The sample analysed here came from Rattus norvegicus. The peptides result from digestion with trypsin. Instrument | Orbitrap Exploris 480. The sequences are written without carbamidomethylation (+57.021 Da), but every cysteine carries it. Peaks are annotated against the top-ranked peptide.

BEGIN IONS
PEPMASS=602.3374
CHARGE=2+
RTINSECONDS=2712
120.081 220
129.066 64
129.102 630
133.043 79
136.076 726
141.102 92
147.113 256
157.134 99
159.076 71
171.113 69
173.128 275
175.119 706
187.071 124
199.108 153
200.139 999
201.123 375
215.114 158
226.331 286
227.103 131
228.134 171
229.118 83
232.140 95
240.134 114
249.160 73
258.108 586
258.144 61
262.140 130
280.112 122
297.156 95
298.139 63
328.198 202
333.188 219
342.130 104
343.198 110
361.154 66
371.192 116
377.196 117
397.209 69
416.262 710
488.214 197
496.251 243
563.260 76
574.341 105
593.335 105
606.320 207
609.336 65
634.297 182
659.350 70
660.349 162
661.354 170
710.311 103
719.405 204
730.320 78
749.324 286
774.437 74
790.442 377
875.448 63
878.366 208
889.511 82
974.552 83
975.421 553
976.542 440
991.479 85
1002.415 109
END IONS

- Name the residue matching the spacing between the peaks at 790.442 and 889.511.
  Gap: 99.069 | Match: valine (V) | Residue mass: 99.068

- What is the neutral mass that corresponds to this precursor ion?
  1202.660 Da, calculated as (m/z − 1.00728) × 2.

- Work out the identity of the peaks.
  - 175.119: y1
- 200.139: a2
- 228.134: b2
- 240.134: int(SVA-H2O)
- 258.144: int(SVA)
- 297.156: b3-H2O
- 298.139: b3-NH3
- 397.209: b4-NH3
- 593.335: p-H2O 2+
- 606.320: y6
- 719.405: y7
- 790.442: y8
- 889.511: y9
- 976.542: y10

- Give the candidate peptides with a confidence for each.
  QVSVALSSGSIR
Confidence: very high

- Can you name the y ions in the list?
  y1, y6, y7, y8, y9 and y10.